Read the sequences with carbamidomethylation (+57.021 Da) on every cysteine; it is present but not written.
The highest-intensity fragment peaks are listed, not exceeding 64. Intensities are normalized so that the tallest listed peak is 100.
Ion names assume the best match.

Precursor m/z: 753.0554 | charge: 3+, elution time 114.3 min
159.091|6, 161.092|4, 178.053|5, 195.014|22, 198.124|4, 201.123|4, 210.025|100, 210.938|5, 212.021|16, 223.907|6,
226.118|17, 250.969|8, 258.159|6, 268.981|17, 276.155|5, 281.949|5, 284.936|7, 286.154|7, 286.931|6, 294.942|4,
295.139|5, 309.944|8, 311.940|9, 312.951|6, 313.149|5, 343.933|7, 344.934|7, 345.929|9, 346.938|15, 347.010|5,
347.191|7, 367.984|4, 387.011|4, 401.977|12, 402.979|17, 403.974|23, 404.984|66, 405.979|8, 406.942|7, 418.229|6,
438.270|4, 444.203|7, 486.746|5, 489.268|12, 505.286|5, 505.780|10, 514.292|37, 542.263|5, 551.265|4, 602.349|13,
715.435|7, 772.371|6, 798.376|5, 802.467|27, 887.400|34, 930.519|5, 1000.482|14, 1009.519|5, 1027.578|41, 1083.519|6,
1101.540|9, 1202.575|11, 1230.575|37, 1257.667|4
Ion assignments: 276.155 -> y2, 347.191 -> y3, 418.229 -> y4, 489.268 -> y5, 602.349 -> y6, 715.435 -> y7, 802.467 -> y8, 930.519 -> y9, 1027.578 -> y10, 514.292 -> y10++, 1257.667 -> y12, 286.154 -> b2, 772.371 -> b6, 887.400 -> b7, 444.203 -> b7++, 1000.482 -> b8, 1101.540 -> b9, 551.265 -> b9++, 1230.575 -> b10, 505.286 -> y10-H2O++, 505.780 -> y10-NH3++, 1083.519 -> b9-H2O, 542.263 -> b9-H2O++, 258.159 -> a2, 1202.575 -> a10, 198.124 -> internal PQ-CO, 201.123 -> internal SI, 226.118 -> internal PQ, 295.139 -> internal PQS-H2O, 313.149 -> internal PQS, 159.091 -> imm W
Putative peptide: VWSRNEDITEPQSILAAAEK (prob. 0.99)
Modified residues: none; Molecular formula: C98H157N27O34; Mass error: +2.5 ppm; Species: Homo sapiens; Observed mass: 2256.144 Da

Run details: Organisms in this study: Homo sapiens and Mus musculus. For digestion, trypsin was used. The spectra were recorded on Q Exactive.